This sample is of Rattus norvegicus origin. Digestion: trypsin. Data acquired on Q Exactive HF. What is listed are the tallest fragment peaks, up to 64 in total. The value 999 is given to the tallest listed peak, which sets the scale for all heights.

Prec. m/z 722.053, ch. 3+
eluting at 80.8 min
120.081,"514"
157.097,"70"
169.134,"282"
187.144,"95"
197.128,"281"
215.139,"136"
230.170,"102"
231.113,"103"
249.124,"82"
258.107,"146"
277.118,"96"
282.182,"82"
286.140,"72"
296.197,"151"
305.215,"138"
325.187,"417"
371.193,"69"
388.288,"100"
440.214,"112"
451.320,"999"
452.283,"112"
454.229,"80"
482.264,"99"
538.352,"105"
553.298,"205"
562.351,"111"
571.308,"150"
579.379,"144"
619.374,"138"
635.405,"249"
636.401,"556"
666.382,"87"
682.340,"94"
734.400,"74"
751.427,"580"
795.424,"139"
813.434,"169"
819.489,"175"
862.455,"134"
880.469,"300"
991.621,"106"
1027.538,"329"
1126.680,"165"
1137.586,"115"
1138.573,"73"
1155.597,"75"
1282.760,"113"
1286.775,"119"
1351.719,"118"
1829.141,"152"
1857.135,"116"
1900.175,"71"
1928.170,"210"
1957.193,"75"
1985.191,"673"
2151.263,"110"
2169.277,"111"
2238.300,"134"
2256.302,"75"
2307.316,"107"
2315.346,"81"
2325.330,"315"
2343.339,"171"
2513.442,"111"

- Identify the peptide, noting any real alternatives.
  LTVADALEPVQFEDGQK[TMTpro]
Confidence in the match: 99%

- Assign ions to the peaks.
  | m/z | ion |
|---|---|
| 451.320 | y1 |
| 751.427 | y4 |
| 636.401 | y3 |
| 120.081 | imm F |
| 325.187 | internal PVQ |
| 1027.538 | y6 |
| 880.469 | y5 |
| 197.128 | b2-H2O |
| 553.298 | b6-H2O |
| 813.434 | b8 |
| 296.197 | b3-H2O |
| 571.308 | b6 |
| 258.107 | internal ADA |
| 579.379 | y2 |
| 795.424 | b8-H2O |
| 619.374 | y3-NH3 |
| 305.215 | cleaved tag |
| 215.139 | b2 |
| 862.455 | y5-H2O |
| 1351.719 | y9 |
| 1137.586 | y7-H2O |
| 562.351 | y2-NH3 |
| 482.264 | b5-H2O |
| 277.118 | internal FE |
| 187.144 | a2 |
| 666.382 | b7-H2O |
| 249.124 | internal FE-CO |
| 454.229 | internal EPVQ |
| 1155.597 | y7 |
| 734.400 | y4-NH3 |
| 1138.573 | y7-NH3 |
| 286.140 | internal VAD |
| 371.193 | internal ADAL |